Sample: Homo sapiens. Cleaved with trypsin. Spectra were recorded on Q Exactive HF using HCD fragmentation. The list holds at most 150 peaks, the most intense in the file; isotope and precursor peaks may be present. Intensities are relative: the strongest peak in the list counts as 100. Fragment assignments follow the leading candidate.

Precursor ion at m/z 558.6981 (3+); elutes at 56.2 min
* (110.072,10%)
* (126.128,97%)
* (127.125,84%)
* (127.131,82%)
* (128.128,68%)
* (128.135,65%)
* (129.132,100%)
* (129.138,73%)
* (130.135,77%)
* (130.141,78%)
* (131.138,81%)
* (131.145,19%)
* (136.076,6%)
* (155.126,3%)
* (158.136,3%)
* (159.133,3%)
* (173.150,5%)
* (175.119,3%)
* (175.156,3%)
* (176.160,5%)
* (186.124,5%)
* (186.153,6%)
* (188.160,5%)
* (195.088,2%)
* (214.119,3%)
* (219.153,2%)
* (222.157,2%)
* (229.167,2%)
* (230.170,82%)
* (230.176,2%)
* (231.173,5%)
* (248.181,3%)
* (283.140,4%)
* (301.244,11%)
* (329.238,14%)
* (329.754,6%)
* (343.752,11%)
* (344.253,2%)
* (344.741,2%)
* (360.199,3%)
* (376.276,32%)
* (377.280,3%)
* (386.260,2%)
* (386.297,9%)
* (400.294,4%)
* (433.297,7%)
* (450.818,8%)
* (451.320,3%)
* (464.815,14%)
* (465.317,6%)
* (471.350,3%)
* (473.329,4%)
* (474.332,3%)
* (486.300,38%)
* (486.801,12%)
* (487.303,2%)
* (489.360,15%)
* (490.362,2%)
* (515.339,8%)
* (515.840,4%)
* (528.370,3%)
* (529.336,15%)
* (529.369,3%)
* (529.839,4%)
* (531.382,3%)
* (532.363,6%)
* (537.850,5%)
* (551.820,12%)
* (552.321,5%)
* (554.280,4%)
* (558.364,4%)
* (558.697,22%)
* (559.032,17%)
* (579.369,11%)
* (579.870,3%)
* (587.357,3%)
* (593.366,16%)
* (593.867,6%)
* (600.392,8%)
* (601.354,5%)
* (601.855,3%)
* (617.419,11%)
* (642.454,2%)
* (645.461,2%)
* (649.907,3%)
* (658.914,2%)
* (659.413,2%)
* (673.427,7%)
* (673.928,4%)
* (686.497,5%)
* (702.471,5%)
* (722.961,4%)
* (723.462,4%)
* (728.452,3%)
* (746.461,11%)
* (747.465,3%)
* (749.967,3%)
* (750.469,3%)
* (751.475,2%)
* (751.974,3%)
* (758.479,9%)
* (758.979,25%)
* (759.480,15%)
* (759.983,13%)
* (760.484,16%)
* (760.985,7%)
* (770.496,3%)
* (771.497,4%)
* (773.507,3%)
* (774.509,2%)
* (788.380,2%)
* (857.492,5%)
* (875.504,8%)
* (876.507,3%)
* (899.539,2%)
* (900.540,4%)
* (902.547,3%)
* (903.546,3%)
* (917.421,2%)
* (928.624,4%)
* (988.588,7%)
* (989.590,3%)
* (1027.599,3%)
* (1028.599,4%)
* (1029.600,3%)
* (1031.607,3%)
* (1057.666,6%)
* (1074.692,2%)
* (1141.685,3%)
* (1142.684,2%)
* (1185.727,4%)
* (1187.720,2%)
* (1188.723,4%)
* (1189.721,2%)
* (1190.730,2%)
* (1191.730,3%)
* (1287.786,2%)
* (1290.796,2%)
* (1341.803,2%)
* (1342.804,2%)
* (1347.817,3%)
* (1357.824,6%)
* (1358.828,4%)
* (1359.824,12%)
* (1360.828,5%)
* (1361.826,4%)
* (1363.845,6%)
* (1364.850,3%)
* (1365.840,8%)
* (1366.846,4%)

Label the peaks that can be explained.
{"376.276": "y1 +K[TMT6plex]", "489.360": "y2 +L", "617.419": "y3 +Q", "746.461": "y4 +E", "875.504": "y5 +E", "988.588": "y6 +L", "673.427": "y7(2+) +K[TMT6plex]", "329.238": "b1 +[TMT6plex]-V", "686.497": "b2 +K[TMT6plex]", "343.752": "b2(2+)", "400.294": "b3(2+) +L", "928.624": "b4 +E", "464.815": "b4(2+)", "1057.666": "b5 +E", "529.336": "b5(2+)", "1185.727": "b6 +Q", "593.366": "b6(2+)", "649.907": "b7(2+) +L", "471.350": "y2-H2O", "600.392": "y3-NH3", "728.452": "y4-H2O", "857.492": "y5-H2O", "301.244": "a1", "558.697": "precursor(3+)", "230.170": "tag ion", "126.128": "tag reporter", "127.125": "tag reporter", "127.131": "tag reporter", "128.128": "tag reporter", "128.135": "tag reporter", "129.132": "tag reporter", "129.138": "tag reporter", "130.135": "tag reporter", "130.141": "tag reporter", "131.138": "tag reporter", "131.145": "tag reporter", "231.173": "tag ion 13C", "344.253": "b2(2+) 13C", "377.280": "y1 13C", "465.317": "b4(2+) 13C", "490.362": "y2 13C", "529.839": "b5(2+) 13C", "559.032": "precursor(3+) 13C", "593.867": "b6(2+) 13C", "673.928": "y7(2+) 13C", "747.465": "y4 13C", "876.507": "y5 13C", "989.590": "y6 13C"}

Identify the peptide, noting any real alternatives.
[TMT6plex]-VK[TMT6plex]LEEQLK[TMT6plex] (confident, 99%)
Further peaks fit a co-eluting peptide: [TMT6plex]-TK[TMT6plex]PADMVIEAYGHGQR (4+, m/z 558.56): y1 175.119, y3 360.199, y5 554.280, y7 788.380, y8 917.421